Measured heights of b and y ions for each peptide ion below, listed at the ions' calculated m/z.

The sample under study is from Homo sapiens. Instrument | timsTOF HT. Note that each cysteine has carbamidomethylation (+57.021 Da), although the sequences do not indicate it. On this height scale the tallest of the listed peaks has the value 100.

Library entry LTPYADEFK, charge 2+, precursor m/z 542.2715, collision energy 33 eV
215.1390 7 b2
294.1812 16 y2
423.2238 16 y3
538.2507 3 y4
609.2878 100 y5
772.3512 5 y6
869.4039 91 y7
970.4517 6 y8

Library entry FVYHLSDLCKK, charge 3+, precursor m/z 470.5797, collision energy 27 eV
410.2074 15 b3
435.2384 35 y3
500.7658 36 y8++
547.2664 19 b4
582.2975 100 y9++
631.8317 38 y10++
663.3494 27 y5
750.3815 24 y6
863.4655 19 y7

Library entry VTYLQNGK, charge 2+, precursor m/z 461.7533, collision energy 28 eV
318.1772 36 y3
446.2358 67 y4
559.3198 70 y5
722.3832 100 y6
823.4308 71 y7

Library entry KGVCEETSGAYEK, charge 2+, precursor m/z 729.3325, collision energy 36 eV
276.1554 82 y2
439.2187 83 y3
654.3093 65 y6
703.3079 47 b6
804.3557 38 b7
884.3996 41 y8
891.3876 59 b8
948.4091 65 b9
1019.4462 100 b10
1173.4729 57 y10
1182.5095 43 b11
1272.5413 59 y11
1311.5521 31 b12
1329.5627 44 y12

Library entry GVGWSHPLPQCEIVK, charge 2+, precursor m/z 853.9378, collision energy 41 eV
214.1186 9 b3
246.1812 12 y2
359.2653 11 y3
400.1979 30 b4
487.2299 13 b5
488.3079 12 y4
624.2889 100 b6
648.3385 14 y5
721.3416 8 b7
776.3971 8 y6
834.4257 31 b8
873.4499 26 y7
986.5339 8 y8
1059.5370 7 b10
1083.5867 20 y9
1219.5677 6 b11
1220.6456 17 y10
1307.6776 10 y11
1348.6102 5 b12
1461.6943 6 b13
1493.7570 8 y12
1550.7784 6 y13
1560.7628 7 b14

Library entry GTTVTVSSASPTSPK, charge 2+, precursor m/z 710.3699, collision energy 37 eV
331.1976 34 y3
359.1925 35 b4
460.2402 23 b5
529.2980 64 y5
559.3086 36 b6
616.3301 37 y6
646.3406 33 b7
687.3672 28 y7
774.3992 47 y8
861.4312 100 y9
960.4996 32 y10
1061.5474 92 y11
1160.6157 36 y12
1261.6635 18 y13

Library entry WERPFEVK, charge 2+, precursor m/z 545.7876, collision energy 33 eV
246.1812 23 y2
316.1292 21 b2
375.2238 11 y3
472.2303 26 b3
522.2922 17 y4
619.3450 29 y5
716.3515 42 b5
775.4461 20 y6
845.3940 100 b6
904.4887 10 y7
944.4625 16 b7

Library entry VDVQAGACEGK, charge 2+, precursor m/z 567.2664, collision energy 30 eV
215.1026 29 b2
314.1711 30 b3
333.1768 10 y3
442.2296 32 b4
493.2075 45 y4
513.2667 13 b5
564.2446 38 y5
570.2882 13 b6
621.2661 92 y6
641.3253 23 b7
692.3032 86 y7
820.3618 100 y8
919.4302 56 y9
1034.4572 29 y10

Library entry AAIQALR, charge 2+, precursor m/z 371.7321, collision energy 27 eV
288.2030 22 y2
359.2401 15 y3
384.2242 16 b4
487.2987 91 y4
600.3828 100 y5
671.4199 30 y6

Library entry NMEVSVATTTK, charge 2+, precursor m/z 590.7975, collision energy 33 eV
246.0907 23 b2
248.1605 59 y2
349.2082 38 y3
375.1333 34 b3
450.2558 35 y4
474.2017 36 b4
521.2930 32 y5
620.3614 39 y6
707.3934 67 y7
806.4618 100 y8
935.5044 31 y9

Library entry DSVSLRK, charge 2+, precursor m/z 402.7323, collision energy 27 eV
302.1347 34 b3
303.2139 43 y2
416.2980 35 y3
503.3300 100 y4
602.3984 51 y5
689.4304 24 y6

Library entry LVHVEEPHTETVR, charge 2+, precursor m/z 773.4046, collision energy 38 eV
274.1874 45 y2
350.2187 68 b3
375.2350 20 y3
449.2871 18 b4
504.2776 23 y4
578.3297 49 b5
605.3253 27 y5
707.3723 57 b6
742.3842 27 y6
839.4370 100 y7
968.4796 53 y8
1097.5222 41 y9
1196.5906 57 y10
1333.6495 24 y11